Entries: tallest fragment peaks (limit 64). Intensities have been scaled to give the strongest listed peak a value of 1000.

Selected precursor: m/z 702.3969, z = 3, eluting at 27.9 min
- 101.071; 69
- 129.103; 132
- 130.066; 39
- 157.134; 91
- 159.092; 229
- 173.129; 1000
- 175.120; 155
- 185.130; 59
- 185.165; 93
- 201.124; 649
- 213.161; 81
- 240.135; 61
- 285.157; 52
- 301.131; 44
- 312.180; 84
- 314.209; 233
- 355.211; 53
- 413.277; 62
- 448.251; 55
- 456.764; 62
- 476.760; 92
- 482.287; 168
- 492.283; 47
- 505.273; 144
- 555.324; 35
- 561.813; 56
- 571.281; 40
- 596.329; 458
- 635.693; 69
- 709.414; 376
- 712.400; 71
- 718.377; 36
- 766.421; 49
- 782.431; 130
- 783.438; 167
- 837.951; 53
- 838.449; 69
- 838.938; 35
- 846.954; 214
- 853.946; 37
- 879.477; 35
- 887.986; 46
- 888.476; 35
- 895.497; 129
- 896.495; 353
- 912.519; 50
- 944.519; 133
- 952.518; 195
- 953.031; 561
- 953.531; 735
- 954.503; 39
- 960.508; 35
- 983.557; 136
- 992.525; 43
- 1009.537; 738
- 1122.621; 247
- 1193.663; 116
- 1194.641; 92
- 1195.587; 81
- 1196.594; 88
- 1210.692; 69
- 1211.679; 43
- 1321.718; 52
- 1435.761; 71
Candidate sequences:
1) TVLVEKNQALGGWLNGLHR, very high
Elemental formula: C94H153N29O26 | Monoisotopic mass: 2104.1542 Da | Matched intensity: 88% | Backbone bonds with an ion: 16 of 18 | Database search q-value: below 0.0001 | Taxon: Acididesulfobacillus acetoxydans
Fragment assignments: {"Q immonium": 101.07, "internal AL-CO": 157.13, "W immonium": 159.09, "a2+": 173.13, "y1+": 175.12, "internal AL": 185.13, "internal VL-CO": 185.17, "b2+": 201.12, "internal VL": 213.16, "internal LNG": 285.16, "internal GGW": 301.13, "y2+": 312.18, "b3+": 314.21, "y6++": 355.21, "b4+": 413.28, "y7++": 448.25, "b8++": 456.76, "y8++": 476.76, "y4+": 482.29, "b9++": 492.28, "y9++": 505.27, "y10++": 561.81, "y5+": 596.33, "y17+++": 635.69, "y6+": 709.41, "y13++": 718.38, "y14++": 782.43, "y15-H2O++": 837.95, "y15-NH3++": 838.45, "y15++": 846.95, "y16-NH3++": 887.99, "y7+": 895.50, "y16++": 896.50, "b8+": 912.52, "y17-NH3++": 944.52, "y8+": 952.52, "y17++": 953.03, "y17++ 13C": 953.53, "b9+": 983.56, "y9+": 1009.54, "y10+": 1122.62, "y11+": 1193.66, "b12+": 1210.69, "y12+": 1321.72, "y13+": 1435.76}

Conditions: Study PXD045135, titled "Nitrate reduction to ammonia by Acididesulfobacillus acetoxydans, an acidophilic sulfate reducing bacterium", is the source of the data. The sample was taken from Acididesulfobacillus acetoxydans. Sample conditions: strain: DSM 29876; material: cells; medium: anoxic basal medium with glycerol and yeast extract; time: mid-exponential phase; treatment: nitrate as electron acceptor (20 mM nitrate). The proteins were cleaved with trypsin. Measured on Orbitrap Exploris 480 (HCD).